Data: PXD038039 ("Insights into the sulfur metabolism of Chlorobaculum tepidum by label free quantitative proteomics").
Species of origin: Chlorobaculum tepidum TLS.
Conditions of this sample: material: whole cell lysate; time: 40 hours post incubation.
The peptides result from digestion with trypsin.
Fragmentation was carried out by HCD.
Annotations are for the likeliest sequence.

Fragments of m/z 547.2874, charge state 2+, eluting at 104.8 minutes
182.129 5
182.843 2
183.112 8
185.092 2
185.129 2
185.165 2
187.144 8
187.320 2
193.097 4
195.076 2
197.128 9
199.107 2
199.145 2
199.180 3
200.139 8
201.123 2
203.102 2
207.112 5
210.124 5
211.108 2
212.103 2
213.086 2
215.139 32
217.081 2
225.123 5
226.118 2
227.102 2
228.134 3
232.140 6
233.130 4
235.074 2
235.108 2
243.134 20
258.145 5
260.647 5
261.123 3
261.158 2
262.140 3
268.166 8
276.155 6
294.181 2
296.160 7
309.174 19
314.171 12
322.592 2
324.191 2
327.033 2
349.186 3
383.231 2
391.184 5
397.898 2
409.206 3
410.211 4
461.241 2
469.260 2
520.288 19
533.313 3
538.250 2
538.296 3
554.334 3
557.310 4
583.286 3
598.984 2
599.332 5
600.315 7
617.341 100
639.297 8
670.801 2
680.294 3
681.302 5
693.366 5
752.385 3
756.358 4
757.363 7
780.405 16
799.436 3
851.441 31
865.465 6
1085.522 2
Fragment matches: LA internal (185.129), AY-28 internal (207.112), a2 (215.139), b2-18 (225.123), YP-28 internal (233.130), AY internal (235.108), b2 (243.134), y4^2+ (260.647), YP internal (261.123), b3-18 (296.160), y5^2+ (309.174), b3 (314.171), y4 (520.288), y5-18 (599.332), y5-17 (600.315), y5 (617.341), y6 (780.405), y7 (851.441)
Rank 1: ELAYPPFTR
Match confidence: very strong, 99%
Formula: C52H76N12O14 | Error: -0.1 ppm | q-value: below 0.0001 | Taxon: Chlorobaculum tepidum | Measured neutral mass: 1092.560 Da | Stretches of unproven order: E1-L2, P6-R9
Looks chimeric with: QVLITFDEK/2 at m/z 546.80, with b2 (228.134), y2 (276.155), y3 (391.184), y4 (538.250), y5 (639.297), y6 (752.385), y7 (865.465)